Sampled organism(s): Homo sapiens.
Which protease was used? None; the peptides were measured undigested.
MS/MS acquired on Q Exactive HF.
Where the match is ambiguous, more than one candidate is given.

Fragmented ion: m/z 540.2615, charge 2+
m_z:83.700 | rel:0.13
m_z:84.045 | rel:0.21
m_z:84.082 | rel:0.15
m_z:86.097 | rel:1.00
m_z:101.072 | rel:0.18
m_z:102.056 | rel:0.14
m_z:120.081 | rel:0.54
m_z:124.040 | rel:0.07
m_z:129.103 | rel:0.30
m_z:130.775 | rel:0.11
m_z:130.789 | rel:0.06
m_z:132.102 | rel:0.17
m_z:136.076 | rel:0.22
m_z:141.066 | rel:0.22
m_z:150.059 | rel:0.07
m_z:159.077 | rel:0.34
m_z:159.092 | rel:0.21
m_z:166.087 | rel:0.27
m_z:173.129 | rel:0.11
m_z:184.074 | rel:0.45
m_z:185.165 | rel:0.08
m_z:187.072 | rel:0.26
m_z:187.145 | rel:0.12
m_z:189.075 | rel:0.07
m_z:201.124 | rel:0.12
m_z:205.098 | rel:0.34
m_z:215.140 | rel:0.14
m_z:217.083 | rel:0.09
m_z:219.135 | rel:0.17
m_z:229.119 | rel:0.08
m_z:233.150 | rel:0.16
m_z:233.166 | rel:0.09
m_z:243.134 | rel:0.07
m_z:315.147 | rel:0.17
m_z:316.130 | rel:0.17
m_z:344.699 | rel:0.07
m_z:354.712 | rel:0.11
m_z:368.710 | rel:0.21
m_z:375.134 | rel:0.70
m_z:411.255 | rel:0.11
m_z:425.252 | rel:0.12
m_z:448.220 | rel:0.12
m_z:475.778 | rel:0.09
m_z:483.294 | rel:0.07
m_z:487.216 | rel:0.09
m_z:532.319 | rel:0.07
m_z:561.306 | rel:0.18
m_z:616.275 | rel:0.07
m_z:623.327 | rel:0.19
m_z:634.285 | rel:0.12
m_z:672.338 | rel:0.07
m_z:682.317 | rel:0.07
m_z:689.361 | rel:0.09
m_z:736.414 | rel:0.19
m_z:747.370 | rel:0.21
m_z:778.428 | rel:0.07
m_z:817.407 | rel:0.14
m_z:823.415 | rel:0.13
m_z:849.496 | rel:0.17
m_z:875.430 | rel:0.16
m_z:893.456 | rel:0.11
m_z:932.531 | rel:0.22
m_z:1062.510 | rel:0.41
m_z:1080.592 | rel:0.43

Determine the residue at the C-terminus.
W, tryptophan.

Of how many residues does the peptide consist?
Its length is 9 residues.

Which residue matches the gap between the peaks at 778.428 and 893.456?
A difference of 115.028 is observed; it matches aspartate (D), residue mass 115.027.

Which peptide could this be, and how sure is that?
GEDGKFIQW
Certainty: firm, 99%
Other possibilities: -

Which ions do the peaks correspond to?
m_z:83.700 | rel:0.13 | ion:?
m_z:84.045 | rel:0.21 | ion:E-H2O immonium
m_z:84.082 | rel:0.15 | ion:K-NH3 immonium
m_z:86.097 | rel:1.00 | ion:L/I immonium
m_z:101.072 | rel:0.18 | ion:Q immonium
m_z:102.056 | rel:0.14 | ion:E immonium
m_z:120.081 | rel:0.54 | ion:F immonium
m_z:124.040 | rel:0.07 | ion:?
m_z:129.103 | rel:0.30 | ion:?
m_z:130.775 | rel:0.11 | ion:?
m_z:130.789 | rel:0.06 | ion:?
m_z:132.102 | rel:0.17 | ion:?
m_z:136.076 | rel:0.22 | ion:?
m_z:141.066 | rel:0.22 | ion:?
m_z:150.059 | rel:0.07 | ion:?
m_z:159.077 | rel:0.34 | ion:a2
m_z:159.092 | rel:0.21 | ion:W immonium
m_z:166.087 | rel:0.27 | ion:?
m_z:173.129 | rel:0.11 | ion:?
m_z:184.074 | rel:0.45 | ion:?
m_z:185.165 | rel:0.08 | ion:?
m_z:187.072 | rel:0.26 | ion:b2
m_z:187.145 | rel:0.12 | ion:?
m_z:189.075 | rel:0.07 | ion:?
m_z:201.124 | rel:0.12 | ion:?
m_z:205.098 | rel:0.34 | ion:y1
m_z:215.140 | rel:0.14 | ion:?
m_z:217.083 | rel:0.09 | ion:?
m_z:219.135 | rel:0.17 | ion:?
m_z:229.119 | rel:0.08 | ion:?
m_z:233.150 | rel:0.16 | ion:?
m_z:233.166 | rel:0.09 | ion:?
m_z:243.134 | rel:0.07 | ion:?
m_z:315.147 | rel:0.17 | ion:y2-H2O
m_z:316.130 | rel:0.17 | ion:y2-NH3
m_z:344.699 | rel:0.07 | ion:?
m_z:354.712 | rel:0.11 | ion:?
m_z:368.710 | rel:0.21 | ion:?
m_z:375.134 | rel:0.70 | ion:?
m_z:411.255 | rel:0.11 | ion:?
m_z:425.252 | rel:0.12 | ion:?
m_z:448.220 | rel:0.12 | ion:internal-DGKF
m_z:475.778 | rel:0.09 | ion:?
m_z:483.294 | rel:0.07 | ion:?
m_z:487.216 | rel:0.09 | ion:b5
m_z:532.319 | rel:0.07 | ion:?
m_z:561.306 | rel:0.18 | ion:?
m_z:616.275 | rel:0.07 | ion:b6-H2O
m_z:623.327 | rel:0.19 | ion:?
m_z:634.285 | rel:0.12 | ion:b6
m_z:672.338 | rel:0.07 | ion:?
m_z:682.317 | rel:0.07 | ion:?
m_z:689.361 | rel:0.09 | ion:?
m_z:736.414 | rel:0.19 | ion:?
m_z:747.370 | rel:0.21 | ion:b7
m_z:778.428 | rel:0.07 | ion:y6
m_z:817.407 | rel:0.14 | ion:?
m_z:823.415 | rel:0.13 | ion:?
m_z:849.496 | rel:0.17 | ion:?
m_z:875.430 | rel:0.16 | ion:b8
m_z:893.456 | rel:0.11 | ion:y7
m_z:932.531 | rel:0.22 | ion:?
m_z:1062.510 | rel:0.41 | ion:?
m_z:1080.592 | rel:0.43 | ion:?

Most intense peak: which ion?
m/z 86.097 = L/I immonium; the immonium ion of leucine or isoleucine.

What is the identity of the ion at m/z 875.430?
The peak at m/z 875.430 is b8: the first 8 residues (GEDGKFIQ), charge 1+.

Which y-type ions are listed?
y1, y6 and y7.

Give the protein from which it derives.
WD repeat-containing protein 91 (WDR91, A4D1P6), residues 623 to 631.